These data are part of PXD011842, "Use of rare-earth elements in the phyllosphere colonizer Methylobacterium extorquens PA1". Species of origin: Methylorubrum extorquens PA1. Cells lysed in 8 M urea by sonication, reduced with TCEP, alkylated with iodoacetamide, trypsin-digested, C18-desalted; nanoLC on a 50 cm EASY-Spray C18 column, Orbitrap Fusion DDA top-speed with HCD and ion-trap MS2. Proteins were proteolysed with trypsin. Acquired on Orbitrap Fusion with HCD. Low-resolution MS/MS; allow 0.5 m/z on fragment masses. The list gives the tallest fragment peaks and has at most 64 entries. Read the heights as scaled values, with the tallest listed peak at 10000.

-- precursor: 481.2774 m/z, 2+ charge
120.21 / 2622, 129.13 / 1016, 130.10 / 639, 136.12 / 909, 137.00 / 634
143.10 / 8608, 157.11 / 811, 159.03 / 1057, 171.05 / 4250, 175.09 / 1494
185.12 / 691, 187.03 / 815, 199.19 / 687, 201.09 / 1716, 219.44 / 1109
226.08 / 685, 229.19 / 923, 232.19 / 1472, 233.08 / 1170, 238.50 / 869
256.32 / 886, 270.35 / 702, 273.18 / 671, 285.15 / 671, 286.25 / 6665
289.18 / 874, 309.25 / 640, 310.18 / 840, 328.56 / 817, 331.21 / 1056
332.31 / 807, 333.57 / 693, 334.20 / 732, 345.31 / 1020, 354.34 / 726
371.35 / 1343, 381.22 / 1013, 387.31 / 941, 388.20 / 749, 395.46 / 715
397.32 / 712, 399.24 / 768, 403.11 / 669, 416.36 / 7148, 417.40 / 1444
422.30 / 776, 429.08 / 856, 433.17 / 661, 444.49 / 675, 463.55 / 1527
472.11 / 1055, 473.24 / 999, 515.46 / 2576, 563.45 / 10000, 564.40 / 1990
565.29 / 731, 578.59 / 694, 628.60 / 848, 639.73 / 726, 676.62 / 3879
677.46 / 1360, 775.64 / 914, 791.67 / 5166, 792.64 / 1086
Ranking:
#1 GLDLFALGR [very strong]
Formula: C44H72N12O12 | Mass error: +1.0 ppm | Share of listed intensity explained: 60% | Cleavages seen: 7 of 8 | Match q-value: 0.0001 | From protein: Putative pH adaptation potassium efflux system components A and B (TK0001_0683, A0A2N9AIU6) | Protein positions: 597-605 | Measured neutral mass: 960.540 Da | Stretches of unproven order: G1-L2
Fragment assignments: y_1 at 175.09 | y_2 at 232.19 | y_3 at 345.31 | y_4 at 416.36 | y_5 at 563.45 | y_6 at 676.62 | y_7 at 791.67 | b_2 at 171.05 | b_3 at 286.25 | y_1-H2O at 157.11 | b_4-H2O at 381.22 | a_2 at 143.10 | a_4 at 371.35 | Imm-F at 120.21 | y_4 iso1 at 417.40 | y_5 iso1 at 564.40 | y_6 iso1 at 677.46 | y_7 iso1 at 792.64